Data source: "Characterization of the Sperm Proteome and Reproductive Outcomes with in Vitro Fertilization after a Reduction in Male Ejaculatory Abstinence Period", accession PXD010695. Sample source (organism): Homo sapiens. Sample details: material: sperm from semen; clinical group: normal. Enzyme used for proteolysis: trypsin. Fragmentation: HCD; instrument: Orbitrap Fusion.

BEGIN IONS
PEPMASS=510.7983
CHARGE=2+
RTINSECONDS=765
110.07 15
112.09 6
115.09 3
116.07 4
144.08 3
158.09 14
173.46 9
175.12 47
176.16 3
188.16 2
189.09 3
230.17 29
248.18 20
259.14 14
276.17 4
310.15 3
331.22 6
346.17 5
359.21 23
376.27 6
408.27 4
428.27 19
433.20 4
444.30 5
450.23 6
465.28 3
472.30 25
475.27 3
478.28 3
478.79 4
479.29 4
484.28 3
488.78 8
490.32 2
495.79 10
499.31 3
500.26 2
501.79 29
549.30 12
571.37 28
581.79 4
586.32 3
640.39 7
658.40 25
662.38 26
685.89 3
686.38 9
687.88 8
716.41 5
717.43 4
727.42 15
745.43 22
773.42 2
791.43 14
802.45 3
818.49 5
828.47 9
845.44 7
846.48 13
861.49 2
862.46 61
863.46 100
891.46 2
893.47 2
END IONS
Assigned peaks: 112.09 = imm R-17, 158.09 = y1-17, 175.12 = y1, 189.09 = internal ST, 230.17 = tag ion, 259.14 = y2-17, 276.17 = y2, 331.22 = a1, 346.17 = y3-17, 359.21 = b1, 433.20 = y4-17, 444.30 = a2, 450.23 = y4, 472.30 = b2, 501.79 = parent-18(2+), 549.30 = y5, 571.37 = b3, 640.39 = b4-18, 658.40 = b4, 662.38 = y6, 717.43 = a5, 727.42 = b5-18, 745.43 = b5, 828.47 = b6-18, 846.48 = b6
Peptide call: (tmt)-EIVSSTR
Conf.: confident
Competing matches: none close
Chemical formula: C40[13C]4H78N11[15N]O15
Theoretical neutral mass: 1019.5814 Da
Bond coverage: 6 of 6
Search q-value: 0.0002
Organism: Homo sapiens
Observed mass: 1019.582 Da
Order not fixed by the main ion series: none